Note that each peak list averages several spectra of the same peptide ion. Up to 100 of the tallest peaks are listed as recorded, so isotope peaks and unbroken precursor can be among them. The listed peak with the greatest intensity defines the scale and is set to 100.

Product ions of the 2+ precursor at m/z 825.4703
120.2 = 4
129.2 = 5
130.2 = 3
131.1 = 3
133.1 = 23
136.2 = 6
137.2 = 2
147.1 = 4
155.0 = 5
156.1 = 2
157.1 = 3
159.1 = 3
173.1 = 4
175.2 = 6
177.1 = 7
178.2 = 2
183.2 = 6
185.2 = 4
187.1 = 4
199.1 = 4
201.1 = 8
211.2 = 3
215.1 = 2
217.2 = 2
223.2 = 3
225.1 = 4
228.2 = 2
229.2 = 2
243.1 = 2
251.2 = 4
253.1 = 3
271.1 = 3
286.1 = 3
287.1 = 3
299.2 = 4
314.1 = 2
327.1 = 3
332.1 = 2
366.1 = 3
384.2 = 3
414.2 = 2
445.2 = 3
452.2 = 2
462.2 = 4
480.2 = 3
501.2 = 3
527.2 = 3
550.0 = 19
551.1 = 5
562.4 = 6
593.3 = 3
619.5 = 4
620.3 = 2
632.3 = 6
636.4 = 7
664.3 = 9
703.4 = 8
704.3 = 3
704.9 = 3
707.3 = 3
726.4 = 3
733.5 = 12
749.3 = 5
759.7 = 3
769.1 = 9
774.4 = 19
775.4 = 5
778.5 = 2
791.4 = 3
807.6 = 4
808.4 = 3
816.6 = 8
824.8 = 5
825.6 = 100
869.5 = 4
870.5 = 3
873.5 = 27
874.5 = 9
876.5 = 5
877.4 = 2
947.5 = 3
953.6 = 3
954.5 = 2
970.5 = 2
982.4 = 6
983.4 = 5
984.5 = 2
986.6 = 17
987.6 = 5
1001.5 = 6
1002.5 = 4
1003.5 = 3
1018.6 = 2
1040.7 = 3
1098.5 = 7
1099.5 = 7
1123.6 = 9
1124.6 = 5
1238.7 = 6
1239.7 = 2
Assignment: IAGGLDHLVAAGLSSLR (99%)
PTMs: none
Matched intensity: 36%
Bonds covered: 13 of 16
Identified fragments: 175.2 y1, 185.2 b2, 299.2 b4, 384.2 a5, 445.2 y4-NH3, 462.2 y4, 527.2 b6, 562.4 y11(2+), 632.3 y6, 636.4 a7, 664.3 b7, 703.4 y7, 704.3 y7 13C, 704.9 y14(2+), 733.5 y15(2+), 769.1 y16(2+), 774.4 y8, 775.4 y8 13C, 816.6 p-H2O(2+), 873.5 y9, 874.5 y9 13C, 876.5 b9, 877.4 b9 13C, 947.5 b10, 986.6 y10, 987.6 y10 13C, 1018.6 b11, 1123.6 y11, 1124.6 y11 13C, 1238.7 y12, 1239.7 y12 13C

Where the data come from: Sample species: Zea mays. Spectra were acquired by HCD fragmentation. Fragments were measured at unit resolution, so match them within 0.5 m/z.